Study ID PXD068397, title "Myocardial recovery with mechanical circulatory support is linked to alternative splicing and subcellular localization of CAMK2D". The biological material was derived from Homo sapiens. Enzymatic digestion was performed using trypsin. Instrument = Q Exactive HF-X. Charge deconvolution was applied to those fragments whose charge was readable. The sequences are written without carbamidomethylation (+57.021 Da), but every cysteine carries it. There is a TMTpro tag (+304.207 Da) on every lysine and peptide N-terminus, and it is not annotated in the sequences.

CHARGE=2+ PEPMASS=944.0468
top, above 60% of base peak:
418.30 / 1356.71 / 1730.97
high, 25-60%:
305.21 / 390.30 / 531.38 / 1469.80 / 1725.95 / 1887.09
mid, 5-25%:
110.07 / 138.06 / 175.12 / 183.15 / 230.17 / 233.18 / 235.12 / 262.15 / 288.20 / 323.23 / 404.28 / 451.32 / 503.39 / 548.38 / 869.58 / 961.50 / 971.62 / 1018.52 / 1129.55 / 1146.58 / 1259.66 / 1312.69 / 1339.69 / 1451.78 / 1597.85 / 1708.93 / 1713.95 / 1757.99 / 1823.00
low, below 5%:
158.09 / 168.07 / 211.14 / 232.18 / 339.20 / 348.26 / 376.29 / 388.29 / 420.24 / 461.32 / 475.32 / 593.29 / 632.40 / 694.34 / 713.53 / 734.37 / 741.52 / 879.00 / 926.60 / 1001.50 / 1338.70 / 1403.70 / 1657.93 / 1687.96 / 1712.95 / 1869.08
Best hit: IIPLQGPGLTTTESR (prob. 99%)
Elemental formula: C77[13C]7H144N20[15N]2O26
Precursor error: -0.4 ppm
Cleavages seen: 10 of 14
Protein match: Lysosomal alpha-glucosidase (GAA, P10253)
Residues: 823-837
Organism: Homo sapiens
Residues the ladder does not order: P7-L9, T11-E13
Explained peaks: y1 = 175.12, y2 = 262.15, y5 = 593.29, y6 = 694.34, y9 = 961.50, y10 = 1018.52, y11 = 1146.58, y12 = 1259.66, y13 = 1356.71, y14 = 1469.80, b1 = 418.30, b2 = 531.38, b4 = 741.52, b5 = 869.58, b6 = 926.60, y1-NH3 = 158.09, y10-NH3 = 1001.50, y11-NH3 = 1129.55, y13-H2O = 1338.70, y13-NH3 = 1339.69, y14-H2O = 1451.78, a1 = 390.30, a2 = 503.39, a4 = 713.53, precursor = 1887.09, internal-IP-CO = 183.15, internal-IP = 211.14, internal-PLQ = 339.20, cleaved tag = 305.21